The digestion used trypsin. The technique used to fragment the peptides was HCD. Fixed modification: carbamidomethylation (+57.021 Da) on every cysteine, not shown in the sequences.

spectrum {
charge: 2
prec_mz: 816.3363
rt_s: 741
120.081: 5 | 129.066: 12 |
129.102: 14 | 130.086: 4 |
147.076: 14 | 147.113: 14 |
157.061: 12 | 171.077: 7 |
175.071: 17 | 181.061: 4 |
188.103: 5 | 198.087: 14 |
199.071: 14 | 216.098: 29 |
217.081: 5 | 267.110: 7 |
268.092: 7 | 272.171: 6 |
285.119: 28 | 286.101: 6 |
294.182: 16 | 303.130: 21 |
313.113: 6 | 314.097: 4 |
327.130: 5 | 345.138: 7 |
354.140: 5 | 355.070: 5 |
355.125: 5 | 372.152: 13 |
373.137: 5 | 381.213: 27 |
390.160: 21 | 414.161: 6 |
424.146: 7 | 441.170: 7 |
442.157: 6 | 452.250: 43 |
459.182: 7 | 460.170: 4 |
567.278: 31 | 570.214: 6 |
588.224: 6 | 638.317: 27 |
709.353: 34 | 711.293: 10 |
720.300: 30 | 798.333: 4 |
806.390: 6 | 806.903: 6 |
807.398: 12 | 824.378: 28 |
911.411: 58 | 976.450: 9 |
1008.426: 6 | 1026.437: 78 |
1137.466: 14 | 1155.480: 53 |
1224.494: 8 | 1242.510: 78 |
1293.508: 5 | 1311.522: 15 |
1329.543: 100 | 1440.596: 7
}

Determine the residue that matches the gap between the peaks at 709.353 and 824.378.
The two peaks differ by 115.025; this matches aspartate (D), residue mass 115.027.

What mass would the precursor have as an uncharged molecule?
In daltons, 1630.658, from (m/z − 1.00728) × 2.

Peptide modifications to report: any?
None.

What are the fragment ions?
147.113 -> y1+ +K | 294.182 -> y2+ +F | 381.213 -> y3+ +S | 452.250 -> y4+ +A | 567.278 -> y5+ +D | 638.317 -> y6+ +A | 709.353 -> y7+ +A | 824.378 -> y8+ +D | 911.411 -> y9+ +S | 1026.437 -> y10+ +D | 1155.480 -> y11+ +E | 1242.510 -> y12+ +S | 1329.543 -> y13+ +S | 175.071 -> b2+ +SS | 303.130 -> b3+ +Q | 390.160 -> b4+ +S | 129.102 -> y1-H2O+ | 130.086 -> y1-NH3+ | 1008.426 -> y10-H2O+ | 1137.466 -> y11-H2O+ | 1224.494 -> y12-H2O+ | 1311.522 -> y13-H2O+ | 720.300 -> y14-H2O++ | 157.061 -> b2-H2O+ | 285.119 -> b3-H2O+ | 286.101 -> b3-NH3+ | 372.152 -> b4-H2O+ | 373.137 -> b4-NH3+ | 459.182 -> b5-H2O+ | 460.170 -> b5-NH3+ | 588.224 -> b6-H2O+ | 147.076 -> a2+ | 188.103 -> internal SQ-CO | 198.087 -> internal SQ-H2O | 199.071 -> internal SE-H2O | 216.098 -> internal SQ | 217.081 -> internal SE | 345.138 -> internal SDAA | 120.081 -> imm(F)

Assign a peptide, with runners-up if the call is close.
SSQSSEDSDAADASFK, 0.99